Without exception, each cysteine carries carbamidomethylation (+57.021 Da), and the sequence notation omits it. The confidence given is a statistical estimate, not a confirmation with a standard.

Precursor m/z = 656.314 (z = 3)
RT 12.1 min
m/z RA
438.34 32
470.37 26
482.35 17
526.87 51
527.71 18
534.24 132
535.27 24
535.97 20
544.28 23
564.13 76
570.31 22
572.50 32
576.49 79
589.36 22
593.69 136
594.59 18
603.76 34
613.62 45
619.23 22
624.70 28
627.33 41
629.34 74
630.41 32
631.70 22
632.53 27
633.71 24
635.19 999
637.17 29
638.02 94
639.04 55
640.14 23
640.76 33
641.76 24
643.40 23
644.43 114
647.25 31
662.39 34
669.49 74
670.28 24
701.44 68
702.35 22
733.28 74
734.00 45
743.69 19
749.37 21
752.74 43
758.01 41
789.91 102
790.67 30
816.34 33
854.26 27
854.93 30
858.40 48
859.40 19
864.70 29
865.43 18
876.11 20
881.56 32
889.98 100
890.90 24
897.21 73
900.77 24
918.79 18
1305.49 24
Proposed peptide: STAEIKADM(+15.99)ENVKPM(+15.99)DR
Estimated confidence: 99%
Alternatives: nothing close
Mods: oxidation on M9 and oxidation on M15
Calculated monoisotopic mass: 1965.9136 Da
Bond coverage: 7 of 16
Taxon: Trichococcus patagoniensis
Annotation: y4+ (534.24) | y5+ (662.39) | y9++ (576.49) | y11++ (669.49) | y13++ (789.91) | y15++ (889.98) | y15+++ (593.69) | b7+ (701.44) | b8+ (816.34) | b12+ (1305.49) | y5-H2O+ or b12-H2O++ (644.43) | y4+ isotope (535.27) | b7+ isotope (702.35)

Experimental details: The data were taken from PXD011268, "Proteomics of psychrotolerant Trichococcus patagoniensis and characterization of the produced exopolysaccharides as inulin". Source organism: Trichococcus patagoniensis. The sample: strain: DSM 18806T; material: cells; treatment: growth at 30 °C; extract: French press lysate, in-gel tryptic digest; fraction: gel slice d. The protease here was trypsin. How were the spectra acquired? On LTQ Orbitrap, using CID. Fragments were measured at unit resolution, so match them within 0.5 m/z.